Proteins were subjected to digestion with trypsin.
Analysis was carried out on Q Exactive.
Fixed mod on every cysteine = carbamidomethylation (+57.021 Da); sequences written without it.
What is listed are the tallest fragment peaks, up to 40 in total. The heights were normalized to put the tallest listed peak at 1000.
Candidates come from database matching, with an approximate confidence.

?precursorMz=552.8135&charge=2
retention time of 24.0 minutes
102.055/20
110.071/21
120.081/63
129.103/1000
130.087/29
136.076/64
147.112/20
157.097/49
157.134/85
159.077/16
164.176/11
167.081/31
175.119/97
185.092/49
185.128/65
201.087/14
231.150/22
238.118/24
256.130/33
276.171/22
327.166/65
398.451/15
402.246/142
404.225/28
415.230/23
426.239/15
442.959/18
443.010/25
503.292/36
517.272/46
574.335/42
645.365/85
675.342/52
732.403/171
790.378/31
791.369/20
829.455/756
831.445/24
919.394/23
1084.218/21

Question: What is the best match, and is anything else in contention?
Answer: {"FKPSAAVASAR": "very strong"}

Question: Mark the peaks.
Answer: y1 (175.12) | y4 (404.23) | y5 (503.29) | y6 (574.34) | y7 (645.37) | y8 (732.40) | y9 (829.46) | y9^2+ (415.23) | b2 (276.17) | internal-PSA-H2O (238.12) | internal-PSA (256.13) | internal-PSAA (327.17) | internal-PSAAV (426.24) | imm(F) (120.08)

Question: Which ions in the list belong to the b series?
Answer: b2.

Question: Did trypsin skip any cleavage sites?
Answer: Zero missed sites.